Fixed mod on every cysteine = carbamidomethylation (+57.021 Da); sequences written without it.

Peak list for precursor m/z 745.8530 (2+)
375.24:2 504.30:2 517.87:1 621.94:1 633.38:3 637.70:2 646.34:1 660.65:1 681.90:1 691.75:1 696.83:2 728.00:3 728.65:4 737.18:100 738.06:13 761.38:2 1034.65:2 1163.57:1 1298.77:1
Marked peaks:
375.24	y3
504.30	y4
633.38	y5
737.18	precursor-H2O(2+)
Interpretation: QAQECLKEEAER (confidence 0.99)
Chemical formula: C59H99N19O24S; Share of listed intensity explained: 74%; Bond coverage: 3 of 11; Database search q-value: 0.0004; Source protein: Small ribosomal subunit protein uS2 (rpsB, A0A136WF63); Position in protein: 75-86; Organism: Anaerotignum neopropionicum; Measured neutral mass: 1489.691 Da

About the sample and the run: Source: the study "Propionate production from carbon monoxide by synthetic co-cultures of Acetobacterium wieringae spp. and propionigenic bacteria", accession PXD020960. Species in the dataset: Acetobacterium wieringae and Anaerotignum neopropionicum DSM 3847. Sample conditions: strain: Acetobacterium wieringae strain JM + Anaerotignum neopropionicum DSM 3847; material: cell pellet; treatment: carbon monoxide with 20 mM acetate; medium: basal medium with 1 mM formate, 0.1 g/L yeast extract, 20 mM acetate, CO/N2/CO2 (50:30:20) headspace; time: day 15; extract: SDS lysate, in-gel trypsin digest; fraction: gel slice 1. Enzyme used for proteolysis: trypsin. How were the spectra acquired? On LTQ Orbitrap, using CID. Expect fragment mass errors of up to 0.5 m/z.